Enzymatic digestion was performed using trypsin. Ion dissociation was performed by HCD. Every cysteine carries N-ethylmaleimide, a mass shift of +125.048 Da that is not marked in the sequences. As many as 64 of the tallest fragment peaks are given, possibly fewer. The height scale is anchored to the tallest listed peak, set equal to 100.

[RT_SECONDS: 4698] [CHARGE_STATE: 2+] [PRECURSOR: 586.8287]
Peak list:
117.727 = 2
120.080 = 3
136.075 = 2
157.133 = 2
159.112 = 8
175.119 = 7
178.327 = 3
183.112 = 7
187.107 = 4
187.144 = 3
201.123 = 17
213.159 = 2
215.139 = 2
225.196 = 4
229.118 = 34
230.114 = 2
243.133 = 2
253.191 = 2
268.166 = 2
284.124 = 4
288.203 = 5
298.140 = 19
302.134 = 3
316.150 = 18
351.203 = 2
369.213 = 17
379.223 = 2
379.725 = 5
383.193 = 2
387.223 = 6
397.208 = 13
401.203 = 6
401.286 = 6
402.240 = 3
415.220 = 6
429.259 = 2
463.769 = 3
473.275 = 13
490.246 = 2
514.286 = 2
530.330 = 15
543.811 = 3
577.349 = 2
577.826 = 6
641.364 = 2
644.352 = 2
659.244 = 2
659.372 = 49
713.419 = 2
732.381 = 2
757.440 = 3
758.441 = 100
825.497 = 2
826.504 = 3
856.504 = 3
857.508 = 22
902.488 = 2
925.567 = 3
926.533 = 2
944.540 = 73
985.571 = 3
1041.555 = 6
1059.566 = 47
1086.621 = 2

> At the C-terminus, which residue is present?
Arginine, i.e. R.

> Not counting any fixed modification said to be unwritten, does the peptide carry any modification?
No.

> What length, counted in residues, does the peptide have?
The peptide is 10 residues long.

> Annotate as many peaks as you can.
175.119 -> y1, 288.203 -> y2, 401.286 -> y3, 530.330 -> y4, 659.372 -> y5, 758.441 -> y6, 379.725 -> y6(2+), 857.508 -> y7, 429.259 -> y7(2+), 944.540 -> y8, 1059.566 -> y9, 229.118 -> b2, 316.150 -> b3, 415.220 -> b4, 514.286 -> b5, 641.364 -> y5-18, 926.533 -> y8-18, 463.769 -> y8-18(2+), 1041.555 -> y9-18, 298.140 -> b3-18, 397.208 -> b4-18, 201.123 -> a2, 387.223 -> a4, 577.826 -> prec-18(2+), 159.112 -> SV-28 internal, 187.107 -> SV internal, 215.139 -> EL-28 internal, 243.133 -> EL internal, 284.124 -> DSV-18 internal, 302.134 -> DSV internal, 401.203 -> DSVV internal

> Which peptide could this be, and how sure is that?
  IDSVVEELLR (prob. 99%)